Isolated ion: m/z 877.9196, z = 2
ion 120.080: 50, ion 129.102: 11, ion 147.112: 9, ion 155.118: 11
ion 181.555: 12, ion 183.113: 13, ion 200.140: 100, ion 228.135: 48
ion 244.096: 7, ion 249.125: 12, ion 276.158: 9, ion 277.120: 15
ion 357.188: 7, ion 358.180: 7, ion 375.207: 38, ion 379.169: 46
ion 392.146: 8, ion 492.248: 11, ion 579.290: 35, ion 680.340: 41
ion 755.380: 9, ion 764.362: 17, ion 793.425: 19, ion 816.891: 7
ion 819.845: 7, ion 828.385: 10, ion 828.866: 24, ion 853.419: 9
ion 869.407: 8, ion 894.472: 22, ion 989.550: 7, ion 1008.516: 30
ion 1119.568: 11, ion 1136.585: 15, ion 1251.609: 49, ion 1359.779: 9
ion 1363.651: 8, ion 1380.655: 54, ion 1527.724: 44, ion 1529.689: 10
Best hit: NLFEDQNTLTSICEK, high
Elemental formula: C74H119N19O28S
Calculated monoisotopic mass: 1753.8193 Da
Precursor mass error: +3.1 ppm
Matched intensity: 83%
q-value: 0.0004
Precursor neutral mass: 1753.825 Da
Marked peaks: 120.080 (immonium F) | 129.102 (y1-H2O) | 147.112 (y1) | 200.140 (a2) | 228.135 (b2) | 244.096 (internal DQ) | 249.125 (internal FE-CO) | 276.158 (y2) | 277.120 (internal FE) | 358.180 (b3-NH3) | 375.207 (b3) | 379.169 (y3) | 492.248 (y4) | 579.290 (y5) | 680.340 (y6) | 764.362 (y13++) | 793.425 (y7) | 869.407 (prec-NH3++) | 894.472 (y8) | 1008.516 (y9) | 1119.568 (y10-NH3) | 1136.585 (y10) | 1251.609 (y11) | 1380.655 (y12) | 1527.724 (y13)

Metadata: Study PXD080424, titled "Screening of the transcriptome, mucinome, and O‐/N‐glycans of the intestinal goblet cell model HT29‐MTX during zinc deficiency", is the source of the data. Sampled organism(s): Homo sapiens. The digest was prepared with trypsin. Spectra were recorded on Orbitrap Eclipse using HCD fragmentation.